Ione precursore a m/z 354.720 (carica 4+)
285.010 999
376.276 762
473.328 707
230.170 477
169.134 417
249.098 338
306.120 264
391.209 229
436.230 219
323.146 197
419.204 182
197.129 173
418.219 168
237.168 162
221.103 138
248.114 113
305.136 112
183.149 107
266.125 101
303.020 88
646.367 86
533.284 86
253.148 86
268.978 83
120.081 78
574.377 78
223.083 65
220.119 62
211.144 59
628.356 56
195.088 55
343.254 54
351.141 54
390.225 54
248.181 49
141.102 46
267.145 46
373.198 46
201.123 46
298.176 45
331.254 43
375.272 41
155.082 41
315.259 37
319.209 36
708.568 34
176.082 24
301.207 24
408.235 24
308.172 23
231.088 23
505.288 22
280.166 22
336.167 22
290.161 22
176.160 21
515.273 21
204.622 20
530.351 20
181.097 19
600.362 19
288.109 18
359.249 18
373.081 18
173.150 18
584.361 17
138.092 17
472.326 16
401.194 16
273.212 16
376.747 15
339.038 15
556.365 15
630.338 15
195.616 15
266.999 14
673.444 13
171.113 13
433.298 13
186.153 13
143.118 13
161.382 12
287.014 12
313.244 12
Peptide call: QHGIPIPVTPK(tmt) - 99%
Theoretical neutral mass: 1414.8499 Da; From protein: Argininosuccinate synthase (Ass1, P16460); Location: 166-176; Order taken from the database: Q1-H2
Fragment assignments: 143.118 = int GI-CO, 169.134 = int PV-CO, 171.113 = int GI, 183.149 = int IP-CO, 195.088 = int HG, 197.129 = int PV, 201.123 = int VT, 211.144 = int IP, 230.170 = cleaved tag, 237.168 = y2++, 248.114 = b2-H2O+, 249.098 = b2-NH3+, 266.125 = b2+, 267.145 = b5++, 280.166 = int PVT-H2O, 298.176 = int PVT, 305.136 = b3-H2O+, 306.120 = b3-NH3+, 308.172 = int HGI, 323.146 = b3+, 359.249 = y1-NH3+, 376.276 = y1+, 376.747 = y5-H2O++, 408.235 = a4+, 418.219 = b4-H2O+, 419.204 = b4-NH3+, 436.230 = b4+, 473.328 = y2+, 505.288 = a5+, 515.273 = b5-H2O+, 533.284 = b5+, 556.365 = y3-H2O+, 574.377 = y3+, 628.356 = b6-H2O+, 646.367 = b6+, 673.444 = y4+

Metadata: The sample analysed here came from Mus musculus. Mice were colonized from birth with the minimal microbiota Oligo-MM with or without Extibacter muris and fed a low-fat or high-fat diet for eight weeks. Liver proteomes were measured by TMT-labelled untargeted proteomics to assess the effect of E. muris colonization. Sample details: material: liver. Proteins were proteolysed with trypsin. Acquired on Q Exactive HF.